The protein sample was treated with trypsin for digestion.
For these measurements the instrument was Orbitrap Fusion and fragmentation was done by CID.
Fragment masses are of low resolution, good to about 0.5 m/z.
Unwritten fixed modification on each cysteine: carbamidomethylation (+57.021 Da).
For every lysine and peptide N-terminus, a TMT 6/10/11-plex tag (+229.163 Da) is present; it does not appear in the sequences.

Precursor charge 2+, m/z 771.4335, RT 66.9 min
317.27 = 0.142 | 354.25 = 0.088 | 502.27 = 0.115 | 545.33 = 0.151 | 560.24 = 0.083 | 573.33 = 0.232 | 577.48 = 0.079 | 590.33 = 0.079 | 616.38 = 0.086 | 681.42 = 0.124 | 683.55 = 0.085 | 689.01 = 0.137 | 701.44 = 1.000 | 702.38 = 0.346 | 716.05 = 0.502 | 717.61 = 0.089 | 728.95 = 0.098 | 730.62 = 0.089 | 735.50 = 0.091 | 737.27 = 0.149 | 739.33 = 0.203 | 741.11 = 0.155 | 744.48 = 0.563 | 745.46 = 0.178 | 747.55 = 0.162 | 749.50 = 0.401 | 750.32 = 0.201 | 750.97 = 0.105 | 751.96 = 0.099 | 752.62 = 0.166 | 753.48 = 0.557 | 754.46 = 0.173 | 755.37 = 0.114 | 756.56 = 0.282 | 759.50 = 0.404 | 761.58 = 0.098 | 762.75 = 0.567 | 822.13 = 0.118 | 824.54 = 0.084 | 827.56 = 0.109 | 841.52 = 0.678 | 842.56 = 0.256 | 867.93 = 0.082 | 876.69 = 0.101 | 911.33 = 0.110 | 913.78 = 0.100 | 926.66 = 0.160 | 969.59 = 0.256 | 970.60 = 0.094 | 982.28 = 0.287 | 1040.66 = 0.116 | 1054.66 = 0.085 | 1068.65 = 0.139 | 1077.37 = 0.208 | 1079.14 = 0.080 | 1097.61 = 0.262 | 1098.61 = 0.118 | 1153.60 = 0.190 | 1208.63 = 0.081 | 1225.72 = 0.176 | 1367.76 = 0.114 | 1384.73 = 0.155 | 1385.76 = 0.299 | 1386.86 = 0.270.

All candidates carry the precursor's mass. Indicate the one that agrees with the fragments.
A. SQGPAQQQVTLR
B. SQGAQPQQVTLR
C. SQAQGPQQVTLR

Best fit: B
Looking at matched b and y ions, we get 11 for A, 15 for B and 11 for C.

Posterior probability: 0.99
Matched peaks:
- b1, 317.27
- b3, 502.27
- a4, 545.33
- b4, 573.33
- b9++, 577.48
- y5, 616.38
- b5, 701.44
- b5 isotope, 702.38
- y6, 744.48
- y6 isotope, 745.46
- prec-H2O++, 762.75
- y7-NH3, 824.54
- y7, 841.52
- y7 isotope, 842.56
- b7, 926.66
- y8, 969.59
- y8 isotope, 970.60
- y9, 1040.66
- b8, 1054.66
- y10, 1097.61
- y10 isotope, 1098.61
- b9, 1153.60
- y11-NH3, 1208.63
- y11, 1225.72
- b11, 1367.76